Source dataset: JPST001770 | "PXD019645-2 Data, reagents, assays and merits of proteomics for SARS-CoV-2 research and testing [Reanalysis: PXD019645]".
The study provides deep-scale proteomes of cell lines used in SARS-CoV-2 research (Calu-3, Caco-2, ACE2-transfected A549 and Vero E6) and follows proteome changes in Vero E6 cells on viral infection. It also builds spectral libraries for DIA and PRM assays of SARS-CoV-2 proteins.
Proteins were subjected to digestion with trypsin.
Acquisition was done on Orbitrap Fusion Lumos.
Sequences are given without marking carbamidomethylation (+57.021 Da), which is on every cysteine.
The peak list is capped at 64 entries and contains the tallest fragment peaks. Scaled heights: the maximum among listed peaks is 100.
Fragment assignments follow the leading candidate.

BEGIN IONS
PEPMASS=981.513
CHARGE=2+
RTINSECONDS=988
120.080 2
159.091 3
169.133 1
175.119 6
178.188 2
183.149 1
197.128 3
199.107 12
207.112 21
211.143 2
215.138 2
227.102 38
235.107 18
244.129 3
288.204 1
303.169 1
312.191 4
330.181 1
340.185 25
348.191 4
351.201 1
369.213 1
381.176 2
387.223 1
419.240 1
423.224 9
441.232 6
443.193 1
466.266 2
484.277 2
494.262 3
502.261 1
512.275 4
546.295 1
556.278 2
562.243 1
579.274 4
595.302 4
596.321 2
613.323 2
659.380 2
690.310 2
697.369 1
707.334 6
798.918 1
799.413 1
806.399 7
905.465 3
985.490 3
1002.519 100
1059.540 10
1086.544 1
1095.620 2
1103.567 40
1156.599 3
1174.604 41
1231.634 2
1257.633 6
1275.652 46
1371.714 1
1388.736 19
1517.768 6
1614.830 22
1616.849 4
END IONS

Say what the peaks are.
175.12 = y(1) +R; 288.20 = y(2) +L; 419.24 = y(3) +M; 579.27 = y(4) +C; 707.33 = y(5) +Q; 806.40 = y(6) +V; 905.47 = y(7) +V; 1002.52 = y(8) +P; 1103.57 = y(9) +T; 1174.60 = y(10) +A; 1275.65 = y(11) +T; 1388.74 = y(12) +L; 1517.77 = y(13) +E; 1614.83 = y(14) +P; 235.11 = b(2) +SF; 348.19 = b(3) +L; 562.24 = y(4)-NH3; 690.31 = y(5)-NH3; 985.49 = y(8)-NH3; 1086.54 = y(9)-NH3; 1156.60 = y(10)-H2O; 1257.63 = y(11)-H2O; 1371.71 = y(12)-NH3; 798.92 = y(14)-H2O^2; 799.41 = y(14)-NH3^2; 330.18 = b(3)-H2O; 556.28 = b(5)-H2O; 207.11 = a(2); 169.13 = PV-CO internal; 183.15 = LP-CO internal; 197.13 = PV internal; 199.11 = TP internal; 211.14 = LP internal; 215.14 = LT internal; 227.10 = PE internal; 340.19 = LPE internal; 369.21 = ATPV internal; 387.22 = LTAT internal; 441.23 = PELT internal; 120.08 = imm. F

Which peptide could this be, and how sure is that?
1) SFLPELTATPVVQCMLR (0.99)

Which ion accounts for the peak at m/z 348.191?
At m/z 348.191 the ion is b(3), which denotes the first 3 residues (SFL), charge 1+.

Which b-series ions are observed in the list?
b2 and b3.

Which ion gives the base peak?
The identity of the m/z 1002.519 peak is y(8): the last 8 residues (PVVQCMLR), charge 1+.